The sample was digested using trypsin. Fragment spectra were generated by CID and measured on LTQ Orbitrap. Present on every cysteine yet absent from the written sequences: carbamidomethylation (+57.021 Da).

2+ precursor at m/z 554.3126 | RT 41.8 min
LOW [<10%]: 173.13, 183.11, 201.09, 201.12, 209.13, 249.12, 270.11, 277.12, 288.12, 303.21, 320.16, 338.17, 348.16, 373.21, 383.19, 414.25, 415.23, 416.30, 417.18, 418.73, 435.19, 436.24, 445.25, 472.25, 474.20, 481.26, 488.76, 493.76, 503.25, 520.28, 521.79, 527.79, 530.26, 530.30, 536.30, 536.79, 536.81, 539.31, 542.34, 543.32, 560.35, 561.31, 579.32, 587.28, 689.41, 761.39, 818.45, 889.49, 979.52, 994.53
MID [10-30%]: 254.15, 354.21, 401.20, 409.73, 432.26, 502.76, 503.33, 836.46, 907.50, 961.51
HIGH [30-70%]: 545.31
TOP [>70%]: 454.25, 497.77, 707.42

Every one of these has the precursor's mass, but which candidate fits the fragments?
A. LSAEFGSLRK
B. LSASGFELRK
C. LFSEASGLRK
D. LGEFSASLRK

(A)

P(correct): 99%
Matched peaks: y6 707.42 | y8++ 454.25 | y9++ 497.77 | precursor-H2O++ 545.31 | y6++ 354.21 | y8 907.50 | y7 836.46 | b9 961.51 | y4 503.33 | y7-H2O++ 409.73 | b4 401.20 | b3-H2O 254.15 | y7++ 418.73 | y5 560.35 | y9-H2O++ 488.76 | b5-H2O 530.26 | a4 373.21 | internal GSLR 414.25 | y3 416.30 | b4-H2O 383.19 | internal SAEF 435.19 | internal AE 201.09 | y5-H2O 542.34 | y6-H2O 689.41 | y9 994.53 | y2 303.21 | b2-H2O 183.11 | internal EF 277.12 | y8-H2O++ 445.25 | internal SAE 288.12 | b9++ 481.26 | internal AEF 348.16 | y7-H2O 818.45 | b2 201.12 | b9-H2O++ 472.25 | internal SAE-H2O 270.11 | y5-NH3 543.32 | a2 173.13 | internal EF-CO 249.12 | b6-H2O 587.28 | y8-H2O 889.49